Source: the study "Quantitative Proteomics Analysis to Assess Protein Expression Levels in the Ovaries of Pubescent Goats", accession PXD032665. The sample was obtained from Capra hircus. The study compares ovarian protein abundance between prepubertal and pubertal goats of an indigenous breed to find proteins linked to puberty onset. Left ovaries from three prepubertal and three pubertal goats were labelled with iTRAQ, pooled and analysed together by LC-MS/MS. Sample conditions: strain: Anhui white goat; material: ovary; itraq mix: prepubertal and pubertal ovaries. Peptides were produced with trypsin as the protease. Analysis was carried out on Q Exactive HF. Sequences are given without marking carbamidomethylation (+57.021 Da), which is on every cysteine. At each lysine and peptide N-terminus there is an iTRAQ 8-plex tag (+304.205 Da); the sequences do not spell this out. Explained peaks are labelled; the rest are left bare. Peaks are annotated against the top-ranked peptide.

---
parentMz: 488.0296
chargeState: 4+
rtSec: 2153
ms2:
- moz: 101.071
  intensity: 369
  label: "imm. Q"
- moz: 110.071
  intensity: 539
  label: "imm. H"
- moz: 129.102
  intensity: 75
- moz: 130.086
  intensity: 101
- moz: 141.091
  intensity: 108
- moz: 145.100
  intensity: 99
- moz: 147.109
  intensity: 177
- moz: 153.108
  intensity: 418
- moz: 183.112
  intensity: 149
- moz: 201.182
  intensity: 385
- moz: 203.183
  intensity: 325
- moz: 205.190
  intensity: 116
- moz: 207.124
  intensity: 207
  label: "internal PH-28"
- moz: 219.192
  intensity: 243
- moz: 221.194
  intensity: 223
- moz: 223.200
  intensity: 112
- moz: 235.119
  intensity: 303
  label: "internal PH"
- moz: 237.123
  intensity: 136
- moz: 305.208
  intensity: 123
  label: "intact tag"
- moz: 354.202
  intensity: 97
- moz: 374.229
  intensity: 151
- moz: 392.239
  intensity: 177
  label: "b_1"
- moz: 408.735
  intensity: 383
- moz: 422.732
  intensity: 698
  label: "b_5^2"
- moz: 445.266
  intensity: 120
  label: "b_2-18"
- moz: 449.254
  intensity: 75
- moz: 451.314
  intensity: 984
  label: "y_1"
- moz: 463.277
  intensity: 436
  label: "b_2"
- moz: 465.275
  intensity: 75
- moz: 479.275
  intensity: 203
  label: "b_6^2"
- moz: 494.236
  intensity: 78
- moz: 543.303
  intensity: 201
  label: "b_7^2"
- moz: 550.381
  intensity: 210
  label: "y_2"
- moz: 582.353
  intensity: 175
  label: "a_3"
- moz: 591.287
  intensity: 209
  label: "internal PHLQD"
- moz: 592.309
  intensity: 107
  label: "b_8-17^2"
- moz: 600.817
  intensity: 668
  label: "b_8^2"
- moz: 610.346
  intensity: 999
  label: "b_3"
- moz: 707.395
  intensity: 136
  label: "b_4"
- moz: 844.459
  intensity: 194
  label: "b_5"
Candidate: SAFPHLQDAQVK 0.99
Modified residues: only the fixed ones
Elemental formula: C74[13C]14H141N23[15N]2O24
Monoisotopic mass: 1948.0992 Da
Explained intensity: 67%
Cleavages seen: 10 of 11
Precursor neutral mass: 1948.089 Da
Residues whose order the peaks leave open: A9-Q10